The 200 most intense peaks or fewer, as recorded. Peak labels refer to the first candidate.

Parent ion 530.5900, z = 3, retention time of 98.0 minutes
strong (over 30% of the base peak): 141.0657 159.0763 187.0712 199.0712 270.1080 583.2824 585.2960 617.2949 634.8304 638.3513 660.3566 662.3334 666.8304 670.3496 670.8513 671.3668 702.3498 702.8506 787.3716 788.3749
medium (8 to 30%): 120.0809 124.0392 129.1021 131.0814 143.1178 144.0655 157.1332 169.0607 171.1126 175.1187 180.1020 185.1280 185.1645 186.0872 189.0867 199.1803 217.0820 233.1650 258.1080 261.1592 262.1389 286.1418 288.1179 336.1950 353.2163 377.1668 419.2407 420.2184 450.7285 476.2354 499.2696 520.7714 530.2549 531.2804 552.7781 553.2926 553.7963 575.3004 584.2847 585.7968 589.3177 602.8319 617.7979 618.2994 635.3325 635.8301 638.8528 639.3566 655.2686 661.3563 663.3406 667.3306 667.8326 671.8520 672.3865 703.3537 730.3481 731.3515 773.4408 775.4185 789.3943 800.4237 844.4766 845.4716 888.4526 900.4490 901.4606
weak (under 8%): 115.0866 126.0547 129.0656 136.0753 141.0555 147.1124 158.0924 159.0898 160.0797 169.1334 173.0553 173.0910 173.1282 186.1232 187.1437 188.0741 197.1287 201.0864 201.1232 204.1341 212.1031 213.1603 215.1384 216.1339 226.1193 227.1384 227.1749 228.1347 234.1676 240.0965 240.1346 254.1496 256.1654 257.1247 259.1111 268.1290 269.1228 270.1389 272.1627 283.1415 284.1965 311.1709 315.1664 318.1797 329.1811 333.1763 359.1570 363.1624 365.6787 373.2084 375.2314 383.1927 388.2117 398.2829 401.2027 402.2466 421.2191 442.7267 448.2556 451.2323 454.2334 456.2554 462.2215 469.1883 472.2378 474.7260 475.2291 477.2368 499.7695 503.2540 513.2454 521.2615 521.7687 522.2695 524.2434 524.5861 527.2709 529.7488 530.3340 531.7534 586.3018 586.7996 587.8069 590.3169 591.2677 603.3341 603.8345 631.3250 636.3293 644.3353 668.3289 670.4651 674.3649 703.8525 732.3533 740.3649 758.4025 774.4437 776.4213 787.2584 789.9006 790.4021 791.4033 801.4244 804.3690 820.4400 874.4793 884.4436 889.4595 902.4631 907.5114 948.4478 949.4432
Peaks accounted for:
- y1-NH3, 158.0924
- a2, 159.0763
- imm(W), 159.0898
- a2 M+1, 160.0797
- b2-H2O, 169.0607
- y1, 175.1187
- b2, 187.0712
- b2 M+1, 188.0741
- b3-H2O, 240.0965
- b3, 258.1080
- b3 M+1, 259.1111
- y7-CH4SO++, 442.7267
- int. AVER, 456.2554
- y3, 469.1883
- y7++, 474.7260
- y7++ M+1, 475.2291
- parent-H2O+++, 524.5861
- y8++, 552.7781
- y9-CH4SO++, 585.2960
- y9-CH4SO++ M+1, 585.7968
- y9-CH4SO++ M+2, 586.3018
- y9-CH4SO++ M+3, 586.7996
- y4-CH4SO, 591.2677
- y9++, 617.2949
- y9++ M+1, 617.7979
- y9++ M+2, 618.2994
- y10-CH4SO++, 634.8304
- y10-CH4SO++ M+1, 635.3325
- y10-CH4SO++ M+2, 635.8301
- y10-CH4SO++ M+3, 636.3293
- y4, 655.2686
- y10++, 666.8304
- y10++ M+1, 667.3306
- y10++ M+2, 667.8326
- y10++ M+3, 668.3289
- y11-CH4SO++, 670.3496
- y11-CH4SO++ M+1, 670.8513
- y11++, 702.3498
- y11++ M+1, 702.8506
- y11++ M+2, 703.3537
- y11++ M+3, 703.8525
- y7-CH4SO, 884.4436
- y7, 948.4478
- y7 M+1, 949.4432
Suggested sequence: GEAVERPPVWM(ox)M(ox)R
Est. probability: 0.98
Calculated monoisotopic mass: 1588.7490 Da
Share of listed intensity explained: 37%
Backbone bonds with an ion: 8 of 12
Likely co-fragmented peptide: EGVISLEEGK/2 at m/z 530.78, with y1 147.1124, y2 204.1341, b3 286.1418, y3 333.1763, y4 462.2215, y5 575.3004, y6 662.3334, y7 775.4185

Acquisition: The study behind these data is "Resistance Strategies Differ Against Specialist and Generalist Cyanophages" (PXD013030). Recorded for this sample: organism: Synechococcus; treatment: uninfected. Digestion: trypsin. MS/MS on Q Exactive, fragmentation by HCD.